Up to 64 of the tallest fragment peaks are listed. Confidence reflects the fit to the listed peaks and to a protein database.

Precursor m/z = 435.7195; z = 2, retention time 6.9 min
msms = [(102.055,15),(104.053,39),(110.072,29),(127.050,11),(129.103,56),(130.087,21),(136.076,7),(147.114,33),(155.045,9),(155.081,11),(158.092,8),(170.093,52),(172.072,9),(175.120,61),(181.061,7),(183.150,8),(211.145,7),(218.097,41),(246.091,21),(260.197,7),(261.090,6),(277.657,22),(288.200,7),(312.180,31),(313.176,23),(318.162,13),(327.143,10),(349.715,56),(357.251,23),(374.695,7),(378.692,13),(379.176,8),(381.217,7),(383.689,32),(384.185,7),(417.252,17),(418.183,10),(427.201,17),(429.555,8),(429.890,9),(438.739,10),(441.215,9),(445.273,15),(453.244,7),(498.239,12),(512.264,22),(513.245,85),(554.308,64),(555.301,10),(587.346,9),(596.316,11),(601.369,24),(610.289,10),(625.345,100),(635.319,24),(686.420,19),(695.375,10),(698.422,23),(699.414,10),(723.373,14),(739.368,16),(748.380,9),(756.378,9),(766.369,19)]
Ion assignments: y5 at 625.345 | y4 at 554.308 | a2 at 218.097 | imm M at 104.053 | imm H at 110.072 | y5++ at 313.176 | y4++ at 277.657 | b2 at 246.091 | parent-NH3++ at 427.201 | y3 at 417.252 | y6-NH3 at 739.368 | imm E at 102.055 | y6++ at 378.692 | y6 at 756.378 | y2 at 288.200
Candidates, best first:
#1 NMAHERI, 98%
PTMs: none; Elemental formula: C35H59N13O11S; Cleavages seen: 5 of 6; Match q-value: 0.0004; Taxon: Acididesulfobacillus acetoxydans; Residues whose order the peaks leave open: R6-I7

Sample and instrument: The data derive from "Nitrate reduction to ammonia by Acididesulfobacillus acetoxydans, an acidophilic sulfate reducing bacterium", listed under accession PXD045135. Taxon: Acididesulfobacillus acetoxydans. Sample details: strain: DSM 29876; material: cells; medium: anoxic basal medium with glycerol and yeast extract; time: mid-exponential phase; treatment: nitrate as electron acceptor (20 mM nitrate). Digestion was done with trypsin. Spectra were recorded on Orbitrap Exploris 480 using HCD fragmentation.